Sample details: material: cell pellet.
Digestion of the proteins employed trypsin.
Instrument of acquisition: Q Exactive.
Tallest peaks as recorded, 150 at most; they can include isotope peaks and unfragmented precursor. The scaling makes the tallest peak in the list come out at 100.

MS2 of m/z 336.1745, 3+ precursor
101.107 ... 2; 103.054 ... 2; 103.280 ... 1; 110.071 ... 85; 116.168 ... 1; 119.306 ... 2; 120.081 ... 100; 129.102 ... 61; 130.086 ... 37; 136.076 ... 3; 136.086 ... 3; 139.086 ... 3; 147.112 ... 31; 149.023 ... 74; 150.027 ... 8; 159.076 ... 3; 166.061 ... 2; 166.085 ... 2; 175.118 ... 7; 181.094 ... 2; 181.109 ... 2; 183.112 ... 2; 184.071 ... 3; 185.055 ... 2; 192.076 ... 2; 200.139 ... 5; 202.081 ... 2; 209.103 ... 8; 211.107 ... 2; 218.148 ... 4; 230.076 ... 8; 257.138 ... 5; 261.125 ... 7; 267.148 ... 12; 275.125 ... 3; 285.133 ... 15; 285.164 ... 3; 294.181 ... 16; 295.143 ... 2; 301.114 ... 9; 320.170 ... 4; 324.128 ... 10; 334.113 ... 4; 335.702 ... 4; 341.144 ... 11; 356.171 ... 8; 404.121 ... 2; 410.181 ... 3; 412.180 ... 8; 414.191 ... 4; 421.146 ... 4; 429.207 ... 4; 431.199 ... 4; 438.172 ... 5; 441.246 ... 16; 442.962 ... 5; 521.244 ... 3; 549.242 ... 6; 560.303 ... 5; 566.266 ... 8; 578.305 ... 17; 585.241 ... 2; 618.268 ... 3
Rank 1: KNDAHFFK
Posterior probability: 0.98
Close rivals: none close
Mods: none | Chemical formula: C47H67N13O12 | Monoisotopic mass: 1005.5032 Da | Matched intensity: 73% | Bonds covered: 4 of 7 | Protein: Uncharacterized protein (HMPREF9195_01359, A0AA87TGH2) | Measured neutral mass: 1005.502 Da
Peak assignments:
a1: 101.107
Imm-H: 110.071
Imm-F: 120.081
y1-18: 129.102
y1-17: 130.086
y1: 147.112
int AH-28: 181.109
int ND-28: 202.081
int AH: 209.103
int ND: 230.076
int HF-28: 257.138
int FF-28: 267.148
b5-17^2+: 275.125
int HF: 285.133
y2: 294.181
int FF: 295.143
int NDA: 301.114
int DAH: 324.128
b3-17: 341.144
int AHF: 356.171
b4-17: 412.180
b4: 429.207
y7-17^2+: 431.199
int NDAH: 438.172
y3: 441.246
b5-17: 549.242
b5: 566.266
y4: 578.305